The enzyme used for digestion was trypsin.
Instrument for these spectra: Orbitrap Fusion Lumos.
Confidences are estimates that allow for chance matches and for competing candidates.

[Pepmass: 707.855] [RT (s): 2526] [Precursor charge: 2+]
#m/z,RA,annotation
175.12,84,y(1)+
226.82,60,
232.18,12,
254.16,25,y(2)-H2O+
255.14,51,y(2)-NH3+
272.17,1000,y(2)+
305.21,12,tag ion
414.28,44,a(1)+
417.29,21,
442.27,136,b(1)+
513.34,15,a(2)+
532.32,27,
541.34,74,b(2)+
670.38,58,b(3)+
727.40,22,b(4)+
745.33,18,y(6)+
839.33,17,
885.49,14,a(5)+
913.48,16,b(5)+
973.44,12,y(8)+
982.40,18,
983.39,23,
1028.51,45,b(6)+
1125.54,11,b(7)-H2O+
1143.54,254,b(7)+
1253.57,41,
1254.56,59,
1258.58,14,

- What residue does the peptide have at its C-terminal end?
  Arginine (R)

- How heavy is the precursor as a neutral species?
  From (m/z − 1.00728) × 2 we get 1413.695 Da.

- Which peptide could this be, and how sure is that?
  (tmtpro)-HVEGWDDPR [99%]

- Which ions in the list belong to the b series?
  b1, b2, b3, b4, b5, b6 and b7.

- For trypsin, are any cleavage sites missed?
  No missed cleavages.

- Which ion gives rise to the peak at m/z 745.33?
  The ion y(6)+ accounts for m/z 745.33: the last 6 residues (GWDDPR), charge 1+.

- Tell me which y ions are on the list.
  y1, y2, y6 and y8.